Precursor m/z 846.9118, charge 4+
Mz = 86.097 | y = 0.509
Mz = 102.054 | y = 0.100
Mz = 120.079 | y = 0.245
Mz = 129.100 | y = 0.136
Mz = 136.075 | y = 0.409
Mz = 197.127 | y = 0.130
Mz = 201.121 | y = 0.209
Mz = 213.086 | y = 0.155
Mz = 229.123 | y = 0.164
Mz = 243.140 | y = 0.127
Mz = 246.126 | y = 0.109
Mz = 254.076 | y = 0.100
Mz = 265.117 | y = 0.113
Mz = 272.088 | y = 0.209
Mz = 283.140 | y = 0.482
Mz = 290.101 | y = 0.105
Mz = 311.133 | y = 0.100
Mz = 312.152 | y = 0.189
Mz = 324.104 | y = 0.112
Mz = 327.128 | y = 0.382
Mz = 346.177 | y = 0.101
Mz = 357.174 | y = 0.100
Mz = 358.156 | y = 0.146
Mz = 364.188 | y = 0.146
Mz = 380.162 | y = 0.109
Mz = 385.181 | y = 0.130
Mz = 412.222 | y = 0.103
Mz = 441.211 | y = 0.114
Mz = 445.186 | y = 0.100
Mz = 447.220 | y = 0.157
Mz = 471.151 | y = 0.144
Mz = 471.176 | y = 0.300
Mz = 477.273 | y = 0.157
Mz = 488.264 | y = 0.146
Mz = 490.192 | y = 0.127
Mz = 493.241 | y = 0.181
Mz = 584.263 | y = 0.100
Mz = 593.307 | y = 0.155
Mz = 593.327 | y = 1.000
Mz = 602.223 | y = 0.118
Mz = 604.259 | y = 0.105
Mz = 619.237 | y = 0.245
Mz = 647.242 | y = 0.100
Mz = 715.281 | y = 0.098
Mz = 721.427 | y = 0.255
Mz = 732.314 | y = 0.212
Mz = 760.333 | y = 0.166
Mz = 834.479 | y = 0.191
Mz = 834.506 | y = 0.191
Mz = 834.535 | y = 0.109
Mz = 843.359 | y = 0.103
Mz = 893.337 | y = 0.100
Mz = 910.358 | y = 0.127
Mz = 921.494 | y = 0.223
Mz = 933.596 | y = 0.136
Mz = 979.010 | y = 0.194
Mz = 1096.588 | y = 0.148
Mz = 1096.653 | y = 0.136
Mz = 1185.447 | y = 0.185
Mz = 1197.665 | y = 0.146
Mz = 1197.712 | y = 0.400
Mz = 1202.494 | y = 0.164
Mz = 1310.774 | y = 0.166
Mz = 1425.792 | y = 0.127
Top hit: FYC(cam)LPDNYEIIDSSLEDITYVLKPTFTK [secure, 99%]
Formula: C157H234N32O49S; Precursor error: -10.1 ppm; Matched intensity: 63%; Bonds covered: 14 of 27; From protein: Ubiquitin carboxyl-terminal hydrolase 39 (USP39, Q53GS9); Residues: 172-199; Taxon: Homo sapiens; Order not fixed by the main ion series: F1-Y2, P5-E9, L15-E16, Y20-V21, P24-K28
Labelled peaks:
y5: 593.327
imm. L/I: 86.097
a2: 283.140
imm. Y: 136.075
internal PDN: 327.128
b3: 471.176
y6: 721.427
imm. F: 120.079
internal PDNYE: 619.237
y16++: 921.494
internal SL: 201.121
internal DSS-H2O: 272.088
y17++: 979.010
y14++: 834.479
y7: 834.506
b9-NH3: 1185.447
y11: 1310.774
b9: 1202.494
internal ITYV: 477.273
internal PD: 213.086
internal TYV: 364.188
y10: 1197.665
y9: 1096.653
internal PDNY: 490.192
y12: 1425.792
internal TY: 265.117
internal YC(cam): 324.104
internal DSS: 290.101
internal PTF: 346.177
b7-NH3: 893.337
imm. E: 102.054
b2: 311.133
b4: 584.263

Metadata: Species: Homo sapiens. Peptides were generated by digestion with trypsin. The mass spectrometer used for acquisition was TripleTOF 5600.